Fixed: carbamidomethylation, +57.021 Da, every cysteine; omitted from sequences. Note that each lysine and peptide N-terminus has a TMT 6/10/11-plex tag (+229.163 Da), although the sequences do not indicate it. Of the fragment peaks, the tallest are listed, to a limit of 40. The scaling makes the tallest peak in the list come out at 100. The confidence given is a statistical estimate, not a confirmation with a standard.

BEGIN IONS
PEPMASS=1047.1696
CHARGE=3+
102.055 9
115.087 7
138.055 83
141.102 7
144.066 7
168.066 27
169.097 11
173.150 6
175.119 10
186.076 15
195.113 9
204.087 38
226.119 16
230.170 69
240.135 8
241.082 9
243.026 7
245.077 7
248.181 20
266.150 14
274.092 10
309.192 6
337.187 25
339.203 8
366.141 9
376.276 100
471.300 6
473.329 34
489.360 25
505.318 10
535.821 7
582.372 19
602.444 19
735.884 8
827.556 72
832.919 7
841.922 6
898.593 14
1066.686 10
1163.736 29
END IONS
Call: no reliable match
Measured neutral mass: 3138.487 Da

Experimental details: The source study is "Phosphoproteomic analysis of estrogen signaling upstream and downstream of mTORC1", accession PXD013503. The sample originates from Homo sapiens. Sample details: strain: MCF-7; material: cells; mixed conditions: estrogen; estrogen plus rapamycin. These spectra were measured on Q Exactive.